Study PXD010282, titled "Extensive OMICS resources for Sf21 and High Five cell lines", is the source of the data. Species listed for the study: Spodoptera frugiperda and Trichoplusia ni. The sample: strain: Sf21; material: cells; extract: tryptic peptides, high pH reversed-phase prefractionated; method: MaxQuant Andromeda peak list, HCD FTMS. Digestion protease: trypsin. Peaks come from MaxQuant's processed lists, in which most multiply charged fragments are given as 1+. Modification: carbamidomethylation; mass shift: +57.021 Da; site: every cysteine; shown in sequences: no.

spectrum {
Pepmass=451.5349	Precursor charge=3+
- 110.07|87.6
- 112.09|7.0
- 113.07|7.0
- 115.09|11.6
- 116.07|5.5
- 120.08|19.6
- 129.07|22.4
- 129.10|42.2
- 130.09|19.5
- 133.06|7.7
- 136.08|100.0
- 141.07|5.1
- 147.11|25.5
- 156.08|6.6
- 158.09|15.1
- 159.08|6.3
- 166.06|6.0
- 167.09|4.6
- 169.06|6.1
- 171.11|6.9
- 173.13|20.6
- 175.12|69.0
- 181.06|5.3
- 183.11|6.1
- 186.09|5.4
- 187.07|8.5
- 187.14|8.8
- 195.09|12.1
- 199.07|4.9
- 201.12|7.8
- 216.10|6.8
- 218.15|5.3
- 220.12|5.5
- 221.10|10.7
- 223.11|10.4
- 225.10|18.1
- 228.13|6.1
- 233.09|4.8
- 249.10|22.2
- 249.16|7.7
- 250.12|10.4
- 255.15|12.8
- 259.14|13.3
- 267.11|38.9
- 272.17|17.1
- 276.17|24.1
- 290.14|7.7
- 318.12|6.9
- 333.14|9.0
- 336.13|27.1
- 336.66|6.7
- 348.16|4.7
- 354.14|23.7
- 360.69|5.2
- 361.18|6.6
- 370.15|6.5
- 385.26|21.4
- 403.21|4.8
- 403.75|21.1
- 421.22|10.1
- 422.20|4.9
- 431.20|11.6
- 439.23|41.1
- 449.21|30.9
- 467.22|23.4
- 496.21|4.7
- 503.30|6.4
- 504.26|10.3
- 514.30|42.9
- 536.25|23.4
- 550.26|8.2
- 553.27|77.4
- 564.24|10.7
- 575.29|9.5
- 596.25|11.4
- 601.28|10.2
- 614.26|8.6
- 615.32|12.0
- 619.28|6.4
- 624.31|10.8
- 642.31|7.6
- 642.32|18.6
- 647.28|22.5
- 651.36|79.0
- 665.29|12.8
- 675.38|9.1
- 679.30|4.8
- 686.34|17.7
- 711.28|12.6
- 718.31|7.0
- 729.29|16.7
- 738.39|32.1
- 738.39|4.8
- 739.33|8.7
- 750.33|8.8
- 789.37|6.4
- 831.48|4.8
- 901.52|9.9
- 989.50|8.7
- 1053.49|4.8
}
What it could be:
#1 EHSLM[+15.9949]DANYTR (prob. 99%)
Modified residues: oxidation on M5
Formula: C55H85N17O21S
Monoisotopic mass: 1351.5827 Da
Precursor mass error: +0.2 ppm
Explained intensity: 51%
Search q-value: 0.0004
Observed mass: 1351.583 Da
Residues whose order the peaks leave open: E1-H2
Peak assignments: 136.08 is immonium Y, 110.07 is immonium H, 553.27 is y4, 175.12 is y1, 439.23 is y3, 267.11 is b2, 449.21 is b4-H2O, 336.13 is b3-H2O, 276.17 is y2, 354.14 is b3, 536.25 is y4-NH3, 467.22 is b4, 249.10 is b2-H2O, 173.13 is internal SL-CO, 225.10 is internal HS, 729.29 is b6, 158.09 is y1-NH3, 259.14 is y2-NH3, 665.29 is b6-CH4SO, 711.28 is b6-H2O, 596.25 is b5-H2O, 624.31 is y5, 421.22 is y3-H2O, 739.33 is y6, 614.26 is b5, 187.07 is internal DA, 550.26 is b5-CH4SO, 201.12 is internal SL, 112.09 is immonium R-NH3, 159.08 is internal DA-CO, 183.11 is internal SL-H2O, 220.12 is y3(2+), 186.09 is internal AN, 422.20 is y3-NH3